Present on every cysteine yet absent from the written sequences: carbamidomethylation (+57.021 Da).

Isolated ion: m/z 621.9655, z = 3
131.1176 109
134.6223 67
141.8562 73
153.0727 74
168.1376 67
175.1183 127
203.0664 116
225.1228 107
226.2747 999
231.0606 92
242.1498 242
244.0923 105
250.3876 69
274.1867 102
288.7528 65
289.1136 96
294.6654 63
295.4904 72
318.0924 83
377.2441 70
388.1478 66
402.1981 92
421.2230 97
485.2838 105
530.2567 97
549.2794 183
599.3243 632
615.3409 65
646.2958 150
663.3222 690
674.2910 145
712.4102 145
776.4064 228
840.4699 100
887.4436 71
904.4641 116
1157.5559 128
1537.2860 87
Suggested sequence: IQSSGGLSDDQINQM(ox)VR (0.99)
Mass error: -2.4 ppm | Matched intensity: 58% | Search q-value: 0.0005 | Protein: Uncharacterized protein (CHLRE_09g393200v5, A0A2K3DDD4) | Residues: 533-549 | Taxon: Chlamydomonas reinhardtii | Precursor neutral mass: 1862.875 Da
What each peak is:
175.1183: y1
225.1228: b2-NH3
242.1498: b2
274.1867: y2
289.1136: int. SSGG
318.0924: int. SDD
421.2230: y3
485.2838: y4-CH4SO
530.2567: b6
549.2794: y4
599.3243: y5-CH4SO
646.2958: y5-NH3
663.3222: y5
712.4102: y6-CH4SO
776.4064: y6
840.4699: y7-CH4SO
887.4436: y7-NH3
904.4641: y7
1157.5559: y10-CH4SO

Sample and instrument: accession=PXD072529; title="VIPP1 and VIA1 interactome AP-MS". Species listed for the study: Synechocystis sp. PCC 6803 and Chlamydomonas reinhardtii. Sample conditions: extract: co-immunoprecipitation eluate, in-gel trypsin digest. The digestion used trypsin. Fragmented by HCD.